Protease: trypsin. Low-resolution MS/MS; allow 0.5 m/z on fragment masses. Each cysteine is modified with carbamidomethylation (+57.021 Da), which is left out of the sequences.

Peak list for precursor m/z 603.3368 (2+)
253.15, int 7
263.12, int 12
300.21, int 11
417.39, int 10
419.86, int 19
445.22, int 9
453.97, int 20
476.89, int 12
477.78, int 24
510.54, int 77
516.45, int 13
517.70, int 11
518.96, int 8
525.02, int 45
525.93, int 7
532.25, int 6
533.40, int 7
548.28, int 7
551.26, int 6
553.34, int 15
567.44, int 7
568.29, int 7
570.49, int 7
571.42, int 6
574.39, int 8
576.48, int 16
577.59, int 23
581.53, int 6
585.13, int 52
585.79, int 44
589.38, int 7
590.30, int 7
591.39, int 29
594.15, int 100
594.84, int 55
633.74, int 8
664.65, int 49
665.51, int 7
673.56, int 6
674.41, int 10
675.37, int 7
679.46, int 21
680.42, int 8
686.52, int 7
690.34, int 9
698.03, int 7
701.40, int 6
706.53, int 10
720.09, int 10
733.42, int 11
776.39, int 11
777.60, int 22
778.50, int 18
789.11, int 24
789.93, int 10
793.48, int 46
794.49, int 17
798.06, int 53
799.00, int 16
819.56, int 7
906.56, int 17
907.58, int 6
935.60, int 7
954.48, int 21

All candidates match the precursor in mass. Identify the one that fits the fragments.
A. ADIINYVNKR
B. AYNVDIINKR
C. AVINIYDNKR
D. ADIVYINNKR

The answer is A.

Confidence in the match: 99%
Matched peaks: 300.21 -> b3; 417.39 -> y3; 453.97 -> y7 2+; 510.54 -> y8 2+; 516.45 -> y4; 594.15 -> p-H2O 2+; 679.46 -> y5; 680.42 -> y5 M+1; 690.34 -> b6; 793.48 -> y6; 794.49 -> y6 M+1; 906.56 -> y7; 907.58 -> y7 M+1